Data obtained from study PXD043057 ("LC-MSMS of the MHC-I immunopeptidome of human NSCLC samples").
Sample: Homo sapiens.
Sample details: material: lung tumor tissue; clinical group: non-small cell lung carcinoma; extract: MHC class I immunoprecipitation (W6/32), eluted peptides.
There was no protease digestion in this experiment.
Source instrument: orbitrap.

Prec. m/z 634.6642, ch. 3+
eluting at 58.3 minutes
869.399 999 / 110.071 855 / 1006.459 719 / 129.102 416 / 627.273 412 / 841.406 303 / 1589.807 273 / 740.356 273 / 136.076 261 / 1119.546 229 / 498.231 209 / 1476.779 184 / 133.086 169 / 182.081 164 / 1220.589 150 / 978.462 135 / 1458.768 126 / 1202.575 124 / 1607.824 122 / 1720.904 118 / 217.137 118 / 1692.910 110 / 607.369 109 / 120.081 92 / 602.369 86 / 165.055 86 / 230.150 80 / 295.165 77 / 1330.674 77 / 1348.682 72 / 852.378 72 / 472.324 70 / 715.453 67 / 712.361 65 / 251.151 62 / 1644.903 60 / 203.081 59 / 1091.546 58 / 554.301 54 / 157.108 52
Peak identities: 182.08 -> y1, 295.17 -> y2, 554.30 -> y4, 498.23 -> b4, 627.27 -> b5, 740.36 -> b6, 869.40 -> b7, 1006.46 -> b8, 1119.55 -> b9, 1220.59 -> b10, 1348.68 -> b11, 1476.78 -> b12, 1607.82 -> b13, 1720.90 -> b14, 852.38 -> b7-NH3, 1202.58 -> b10-H2O, 1330.67 -> b11-H2O, 1458.77 -> b12-H2O, 1589.81 -> b13-H2O, 712.36 -> a6, 841.41 -> a7, 978.46 -> a8, 1091.55 -> a9, 1692.91 -> a14, 230.15 -> TK internal, 251.15 -> HL internal, 110.07 -> Imm-H, 136.08 -> Imm-Y
Proposed peptides:
1) RPEDELEHLTKKMLY 99%
Formula: C84H136N22O26S
Calculated mass: 1900.9717 Da
Mass error: -0.5 ppm
Protein: Lipoma-preferred partner (LPP, Q93052)
Position in protein: 388-402
Taxon: Homo sapiens
Stretches of unproven order: R1-D4